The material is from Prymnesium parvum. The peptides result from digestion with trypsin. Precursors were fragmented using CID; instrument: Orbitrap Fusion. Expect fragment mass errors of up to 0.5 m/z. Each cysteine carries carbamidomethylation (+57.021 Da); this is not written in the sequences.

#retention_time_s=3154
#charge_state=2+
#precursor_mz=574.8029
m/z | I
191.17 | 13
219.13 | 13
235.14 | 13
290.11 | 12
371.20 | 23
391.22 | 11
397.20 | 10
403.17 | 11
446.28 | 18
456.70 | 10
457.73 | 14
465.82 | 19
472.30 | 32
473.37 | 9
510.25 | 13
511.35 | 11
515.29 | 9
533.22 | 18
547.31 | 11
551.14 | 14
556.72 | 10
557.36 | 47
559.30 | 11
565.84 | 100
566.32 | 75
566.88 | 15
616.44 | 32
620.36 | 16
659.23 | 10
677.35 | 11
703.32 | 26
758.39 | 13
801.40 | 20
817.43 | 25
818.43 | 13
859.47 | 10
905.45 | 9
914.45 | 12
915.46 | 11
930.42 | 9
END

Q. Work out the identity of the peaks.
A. 565.84 p-H2O++ | 472.30 y4 | 616.44 y6 | 703.32 y7 | 817.43 y8 | 465.82 y9++ | 446.28 b4 | 533.22 b5 | 818.43 y8 M+1 | 191.17 a2 | 219.13 b2 | 677.35 b7 | 559.30 y5 | 659.23 b7-H2O | 515.29 b5-H2O | 473.37 y4 M+1 | 930.42 y9

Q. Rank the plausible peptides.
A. AFLNSGSPTVR (confidence 99%)

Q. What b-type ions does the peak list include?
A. b2, b4, b5 and b7.

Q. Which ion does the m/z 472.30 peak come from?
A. Ion y4 is the peak at m/z 472.30: the last 4 residues (PTVR), charge 1+.

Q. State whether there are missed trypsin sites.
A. Zero missed sites.